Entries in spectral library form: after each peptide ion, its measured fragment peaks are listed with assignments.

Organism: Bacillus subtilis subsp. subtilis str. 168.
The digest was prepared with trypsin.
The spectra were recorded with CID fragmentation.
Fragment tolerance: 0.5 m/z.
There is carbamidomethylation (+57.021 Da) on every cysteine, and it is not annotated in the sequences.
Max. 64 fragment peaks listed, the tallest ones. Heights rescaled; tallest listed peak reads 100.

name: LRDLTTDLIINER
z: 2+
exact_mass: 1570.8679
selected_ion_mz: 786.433
mz: [531.4, 631.3, 644.3, 657.7, 691.6, 693.7, 698.9, 700.5, 703.5, 709.9, 711.6, 712.5, 721.7, 728.7, 734.7, 740.7, 741.6, 742.5, 743.7, 746.7, 747.7, 749.8, 754.5, 755.7, 757.6, 758.5, 761.1, 763.8, 764.6, 765.5, 767.7, 768.4, 769.3, 770.3, 771.4, 774.5, 776.6, 777.7, 803.4, 815.5, 816.5, 832.5, 872.3, 877.7, 898.8, 903.8, 928.4, 929.3, 932.0, 973.7, 975.8, 1041.6, 1064.1, 1064.9, 1074.7, 1075.8, 1154.7, 1187.8, 1188.7, 1269.0, 1302.8, 1303.8, 1397.9, 1399.0]
ab: [7, 7, 7, 8, 7, 8, 10, 6, 7, 14, 7, 10, 9, 7, 7, 14, 13, 8, 12, 13, 13, 8, 7, 13, 100, 27, 8, 7, 21, 7, 23, 34, 23, 8, 9, 10, 21, 29, 9, 78, 18, 12, 10, 7, 7, 7, 17, 8, 21, 17, 12, 23, 9, 11, 13, 7, 9, 13, 9, 8, 23, 16, 13, 9]
label: ["y4", null, null, null, null, null, null, "b6", null, null, null, null, null, null, null, null, null, null, null, null, null, null, null, null, "y6", "y6 M+1", null, null, null, null, null, null, null, null, null, null, null, "parent-18^2", null, "b7", "b7 M+1", null, null, null, null, null, null, null, null, "y8", null, "b9", null, null, "y9", "y9 M+1", "b10", "y10", "y10 M+1", null, "y11", "y11 M+1", "b12", "b12 M+1"]
Confidence in the match: 0.99

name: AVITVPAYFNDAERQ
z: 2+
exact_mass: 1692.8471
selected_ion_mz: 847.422
mz: [353.2, 367.3, 401.3, 438.3, 440.3, 466.3, 484.3, 568.3, 605.9, 618.4, 623.9, 626.4, 644.5, 681.6, 691.1, 697.5, 698.5, 699.8, 700.6, 701.7, 708.9, 714.5, 715.5, 723.0, 726.4, 731.7, 732.5, 737.1, 746.0, 752.2, 762.5, 765.3, 772.6, 774.7, 781.5, 796.3, 797.5, 798.5, 802.6, 804.9, 809.6, 815.5, 825.4, 828.6, 829.5, 830.6, 838.0, 838.7, 879.5, 952.5, 995.7, 1042.6, 1058.5, 1064.7, 1105.8, 1106.8, 1107.8, 1140.0, 1178.0, 1190.8, 1196.9, 1210.6, 1211.6, 1309.7]
ab: [5, 7, 3, 3, 2, 21, 7, 2, 9, 2, 3, 3, 3, 2, 3, 4, 3, 2, 3, 2, 2, 3, 4, 4, 3, 6, 7, 4, 5, 4, 4, 2, 3, 2, 3, 3, 6, 5, 6, 2, 4, 2, 3, 6, 11, 5, 8, 8, 5, 3, 2, 3, 3, 3, 4, 9, 6, 3, 3, 3, 3, 100, 26, 2]
label: [null, "b4-18", null, null, null, "b5-18", "b5", null, "y10^2", "y5", null, null, null, null, null, null, null, null, null, null, null, null, "y6-17", null, null, null, "y6", null, null, null, null, null, null, null, null, null, "b8-18", null, null, null, null, "b8", null, null, null, null, null, "parent-18^2", "y7", null, null, "y8", null, null, null, null, null, null, null, null, null, "y10", "y10 M+1", "y11"]
Confidence in the match: 0.99

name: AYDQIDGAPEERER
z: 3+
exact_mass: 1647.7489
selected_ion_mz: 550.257
mz: [207.1, 235.1, 350.2, 408.4, 460.6, 472.4, 478.2, 483.8, 526.8, 530.0, 531.0, 538.7, 540.7, 541.6, 574.3, 586.5, 591.3, 642.0, 650.6, 690.7, 699.2, 700.0, 708.1, 709.0, 789.6, 794.8]
ab: [6, 4, 3, 3, 1, 13, 2, 2, 5, 27, 1, 2, 3, 4, 1, 17, 3, 3, 15, 3, 5, 2, 100, 4, 3, 1]
label: ["a2", "b2", "b3", "y6^2", null, "y8^2", "b4", null, null, "y9^2", null, null, null, null, null, "y10^2 or b11-18^2", "b5", null, "y11^2", null, null, null, "y12^2", null, "y13^2", null]
Confidence in the match: 0.99